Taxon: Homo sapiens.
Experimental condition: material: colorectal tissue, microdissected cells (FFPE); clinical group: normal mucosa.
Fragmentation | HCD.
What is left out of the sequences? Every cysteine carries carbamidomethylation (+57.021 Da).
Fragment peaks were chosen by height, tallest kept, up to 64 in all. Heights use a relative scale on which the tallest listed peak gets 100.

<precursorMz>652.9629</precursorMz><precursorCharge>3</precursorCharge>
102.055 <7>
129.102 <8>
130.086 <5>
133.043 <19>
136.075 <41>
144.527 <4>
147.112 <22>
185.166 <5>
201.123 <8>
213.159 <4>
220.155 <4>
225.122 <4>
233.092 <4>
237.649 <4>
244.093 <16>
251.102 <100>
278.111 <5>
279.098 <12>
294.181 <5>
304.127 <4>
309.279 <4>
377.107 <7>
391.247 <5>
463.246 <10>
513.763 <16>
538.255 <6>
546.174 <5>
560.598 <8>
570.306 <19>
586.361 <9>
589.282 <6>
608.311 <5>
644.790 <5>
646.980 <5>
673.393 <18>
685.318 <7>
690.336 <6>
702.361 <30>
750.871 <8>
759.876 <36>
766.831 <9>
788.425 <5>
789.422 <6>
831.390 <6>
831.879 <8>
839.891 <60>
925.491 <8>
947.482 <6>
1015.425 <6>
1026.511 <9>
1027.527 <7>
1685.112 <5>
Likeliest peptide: DYCDTYLTHDSPSVRK - 99%
Molecular formula: C83H125N23O30S
Calculated monoisotopic mass: 1955.8683 Da
Precursor mass error: -0.8 ppm
Source protein: U1 small nuclear ribonucleoprotein C (SNRPC, P09234)
Taxon: Homo sapiens
Order not shown by the fragments: D1-Y2, T5-Y6, P12-R15
Peak annotations:
  129.102 y1-H2O+
  130.086 y1-NH3+
  133.043 imm(C(cam))
  136.075 imm(Y)
  147.112 y1+
  251.102 a2+
  279.098 b2+
  377.107 CDT internal
  463.246 y8++
  513.763 y9++
  570.306 y10++
  586.361 y5+
  673.393 y6+
  702.361 y12++
  750.871 y13-H2O++
  759.876 y13++
  788.425 y7+
  831.390 y14-NH3++
  839.891 y14++
  925.491 y8+
  1026.511 y9+